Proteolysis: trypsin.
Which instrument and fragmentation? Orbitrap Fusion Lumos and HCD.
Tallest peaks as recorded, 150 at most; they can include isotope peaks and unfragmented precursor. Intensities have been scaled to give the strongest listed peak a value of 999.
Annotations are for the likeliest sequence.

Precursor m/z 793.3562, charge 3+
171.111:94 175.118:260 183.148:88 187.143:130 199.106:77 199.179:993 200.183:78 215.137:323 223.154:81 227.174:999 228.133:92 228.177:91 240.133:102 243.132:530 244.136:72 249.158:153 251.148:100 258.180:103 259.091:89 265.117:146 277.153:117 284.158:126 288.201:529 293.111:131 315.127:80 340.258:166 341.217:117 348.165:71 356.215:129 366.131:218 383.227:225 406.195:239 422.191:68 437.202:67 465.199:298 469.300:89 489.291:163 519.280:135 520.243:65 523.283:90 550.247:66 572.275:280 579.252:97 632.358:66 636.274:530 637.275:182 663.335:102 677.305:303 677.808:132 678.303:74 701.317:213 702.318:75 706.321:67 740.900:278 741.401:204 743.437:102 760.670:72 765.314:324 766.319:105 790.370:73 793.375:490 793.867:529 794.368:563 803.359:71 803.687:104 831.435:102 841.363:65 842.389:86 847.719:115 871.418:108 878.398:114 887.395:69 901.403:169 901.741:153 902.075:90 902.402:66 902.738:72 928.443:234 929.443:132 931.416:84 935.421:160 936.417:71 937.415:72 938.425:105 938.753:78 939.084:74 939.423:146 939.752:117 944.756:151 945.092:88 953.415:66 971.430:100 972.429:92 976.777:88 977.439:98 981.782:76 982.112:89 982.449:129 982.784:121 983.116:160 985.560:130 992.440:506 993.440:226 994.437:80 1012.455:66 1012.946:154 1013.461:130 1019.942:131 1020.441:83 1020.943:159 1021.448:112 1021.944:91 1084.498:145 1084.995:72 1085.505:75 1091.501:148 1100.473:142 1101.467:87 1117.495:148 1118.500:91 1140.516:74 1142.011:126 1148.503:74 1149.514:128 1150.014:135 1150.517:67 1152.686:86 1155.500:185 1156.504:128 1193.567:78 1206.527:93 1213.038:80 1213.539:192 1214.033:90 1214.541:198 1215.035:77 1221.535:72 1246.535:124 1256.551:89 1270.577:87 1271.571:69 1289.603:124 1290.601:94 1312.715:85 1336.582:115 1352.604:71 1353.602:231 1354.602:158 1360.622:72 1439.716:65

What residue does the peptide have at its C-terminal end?
Arginine, i.e. R.

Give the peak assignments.
y1 +R (175.12); y5 (579.25); y6 +G (636.27); y7 +E (765.31); y9 +GL (935.42); y10 +G (992.44); y11 +Y (1155.50); y12 +T (1256.55); y13 +P (1353.60); y13 2+ (677.31); b2 +TL (215.14); b3 +C(triox) (366.13); b4 +V (465.20); y6-CH4SO (572.28); y7-CH4SO (701.32); y9-CH4SO (871.42); y10-CH4SO (928.44); y11-CH4SO (1091.50); y13-CH4SO (1289.60); y13-NH3 (1336.58); b7-H2O (803.36); a2 (187.14); a4 (437.20); int GGL (228.13); int QEG (315.13); y6 iso1 (637.28); y13 2+ iso1 (677.81); y7-CH4SO iso1 (702.32); y7 iso1 (766.32); y10-CH4SO iso1 (929.44); y9 iso1 (936.42); y9 iso2 (937.42); y10 iso1 (993.44); y10 iso2 (994.44); y11 iso1 (1156.50); y13-CH4SO iso1 (1290.60); y13 iso1 (1354.60)

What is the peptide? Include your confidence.
TLC(triox)VVQEGFPTYGGLEGGAM(ox)ER - probable, 90%

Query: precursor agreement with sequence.
Computed m/z 793.3595, giving -4.1 ppm error.

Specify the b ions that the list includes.
b2, b3 and b4.

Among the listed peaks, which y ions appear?
y1, y5, y6, y7, y9, y10, y11, y12 and y13.

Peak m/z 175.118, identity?
At m/z 175.118: y1, corresponding to the last residue (R), charge 1+.